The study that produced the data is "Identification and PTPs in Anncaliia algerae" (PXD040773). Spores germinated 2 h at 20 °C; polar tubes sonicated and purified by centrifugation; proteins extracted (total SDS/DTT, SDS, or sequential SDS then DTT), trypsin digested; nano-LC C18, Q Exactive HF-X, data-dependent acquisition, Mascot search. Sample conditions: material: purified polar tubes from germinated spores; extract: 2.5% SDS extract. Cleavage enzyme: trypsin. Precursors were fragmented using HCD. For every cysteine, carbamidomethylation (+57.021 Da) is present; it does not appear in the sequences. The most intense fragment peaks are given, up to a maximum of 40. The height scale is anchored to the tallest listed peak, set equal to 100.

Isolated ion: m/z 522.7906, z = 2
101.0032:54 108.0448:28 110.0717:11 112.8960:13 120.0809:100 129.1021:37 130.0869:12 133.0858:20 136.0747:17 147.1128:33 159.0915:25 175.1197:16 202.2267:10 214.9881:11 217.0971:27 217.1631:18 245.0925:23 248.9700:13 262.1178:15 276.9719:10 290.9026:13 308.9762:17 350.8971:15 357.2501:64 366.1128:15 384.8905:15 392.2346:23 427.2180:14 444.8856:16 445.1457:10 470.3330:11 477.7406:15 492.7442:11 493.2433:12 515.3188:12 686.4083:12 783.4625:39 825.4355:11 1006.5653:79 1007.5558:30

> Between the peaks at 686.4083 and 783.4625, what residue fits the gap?
Gap: 97.0542 | Match: proline (P) | Residue mass: 97.0528

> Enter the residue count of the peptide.
A total of 9 residues.

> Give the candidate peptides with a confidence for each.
{"FNPSELPLK": "99%"}

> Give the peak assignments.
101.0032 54 unassigned
108.0448 28 unassigned
110.0717 11 unassigned
112.8960 13 unassigned
120.0809 100 immonium F
129.1021 37 y(1)-H2O
130.0869 12 y(1)-NH3
133.0858 20 unassigned
136.0747 17 unassigned
147.1128 33 y(1)
159.0915 25 unassigned
175.1197 16 unassigned
202.2267 10 unassigned
214.9881 11 unassigned
217.0971 27 unassigned
217.1631 18 unassigned
245.0925 23 b(2)-NH3
248.9700 13 unassigned
262.1178 15 b(2)
276.9719 10 unassigned
290.9026 13 unassigned
308.9762 17 unassigned
350.8971 15 unassigned
357.2501 64 y(3)
366.1128 15 unassigned
384.8905 15 unassigned
392.2346 23 y(7)^2+
427.2180 14 int(PSEL)
444.8856 16 unassigned
445.1457 10 unassigned
470.3330 11 y(4)
477.7406 15 unassigned
492.7442 11 unassigned
493.2433 12 unassigned
515.3188 12 unassigned
686.4083 12 y(6)
783.4625 39 y(7)
825.4355 11 unassigned
1006.5653 79 unassigned
1007.5558 30 unassigned

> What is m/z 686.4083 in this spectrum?
m/z 686.4083 is assigned as y(6), that is, the last 6 residues (SELPLK), charge 1+.